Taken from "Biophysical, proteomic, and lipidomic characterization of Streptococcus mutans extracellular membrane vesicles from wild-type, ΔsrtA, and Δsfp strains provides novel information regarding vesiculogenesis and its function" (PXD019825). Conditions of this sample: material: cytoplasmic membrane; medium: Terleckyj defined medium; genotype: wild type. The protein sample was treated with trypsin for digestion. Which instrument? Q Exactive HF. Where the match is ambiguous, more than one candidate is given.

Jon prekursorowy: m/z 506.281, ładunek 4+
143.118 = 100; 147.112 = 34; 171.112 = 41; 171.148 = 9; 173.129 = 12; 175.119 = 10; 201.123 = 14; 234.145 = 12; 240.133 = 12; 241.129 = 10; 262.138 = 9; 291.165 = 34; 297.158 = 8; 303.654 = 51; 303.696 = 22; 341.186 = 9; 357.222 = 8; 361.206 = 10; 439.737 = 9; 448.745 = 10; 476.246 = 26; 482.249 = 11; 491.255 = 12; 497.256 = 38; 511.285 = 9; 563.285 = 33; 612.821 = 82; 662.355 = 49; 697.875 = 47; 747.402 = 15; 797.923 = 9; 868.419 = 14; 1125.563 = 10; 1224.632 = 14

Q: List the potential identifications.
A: GLGSLTVAVVTRPFGFEGSK (confidence 0.99)

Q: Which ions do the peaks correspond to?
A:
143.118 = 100 [a2]; 147.112 = 34 [y1]; 171.112 = 41 [b2]; 171.148 = 9 [n/a]; 173.129 = 12 [internal-SL-CO]; 175.119 = 10 [n/a]; 201.123 = 14 [internal-SL]; 234.145 = 12 [y2]; 240.133 = 12 [n/a]; 241.129 = 10 [n/a]; 262.138 = 9 [n/a]; 291.165 = 34 [y3]; 297.158 = 8 [b4-H2O]; 303.654 = 51 [n/a]; 303.696 = 22 [n/a]; 341.186 = 9 [n/a]; 357.222 = 8 [internal-VTR]; 361.206 = 10 [n/a]; 439.737 = 9 [n/a]; 448.745 = 10 [n/a]; 476.246 = 26 [n/a]; 482.249 = 11 [n/a]; 491.255 = 12 [n/a]; 497.256 = 38 [n/a]; 511.285 = 9 [b6-H2O]; 563.285 = 33 [y10 2+]; 612.821 = 82 [y11 2+]; 662.355 = 49 [y12 2+]; 697.875 = 47 [y13 2+]; 747.402 = 15 [y14 2+]; 797.923 = 9 [y15 2+]; 868.419 = 14 [y8]; 1125.563 = 10 [y10]; 1224.632 = 14 [y11]

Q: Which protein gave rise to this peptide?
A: Cell division protein FtsZ (ftsZ, A0AAX1K0U4), residues 124 to 143.

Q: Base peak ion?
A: You are looking at a2 at m/z 143.118, which corresponds to the first 2 residues (GL), charge 1+, minus CO.

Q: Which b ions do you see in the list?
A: b2.